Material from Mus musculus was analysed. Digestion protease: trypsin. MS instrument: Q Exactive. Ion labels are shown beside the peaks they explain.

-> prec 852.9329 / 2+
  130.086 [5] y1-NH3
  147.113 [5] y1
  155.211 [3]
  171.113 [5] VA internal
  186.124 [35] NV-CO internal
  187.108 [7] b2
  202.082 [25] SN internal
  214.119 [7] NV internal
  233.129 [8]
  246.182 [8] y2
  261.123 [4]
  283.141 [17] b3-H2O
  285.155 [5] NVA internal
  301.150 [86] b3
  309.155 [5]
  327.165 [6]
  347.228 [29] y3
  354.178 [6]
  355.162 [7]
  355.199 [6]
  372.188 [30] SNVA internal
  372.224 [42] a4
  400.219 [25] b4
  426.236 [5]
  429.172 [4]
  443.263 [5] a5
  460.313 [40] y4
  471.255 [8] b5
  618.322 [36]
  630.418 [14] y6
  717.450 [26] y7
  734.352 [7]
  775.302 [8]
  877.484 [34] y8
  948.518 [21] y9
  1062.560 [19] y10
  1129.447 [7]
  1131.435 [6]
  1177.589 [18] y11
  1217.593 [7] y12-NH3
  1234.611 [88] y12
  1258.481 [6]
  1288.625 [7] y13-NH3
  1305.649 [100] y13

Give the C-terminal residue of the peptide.
K, lysine.

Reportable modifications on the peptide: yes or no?
Yes. The peptide carries the following: carbamidomethylation on C10.

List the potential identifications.
VSNVAGDNAC(cam)SGILTVK
Certainty: almost certain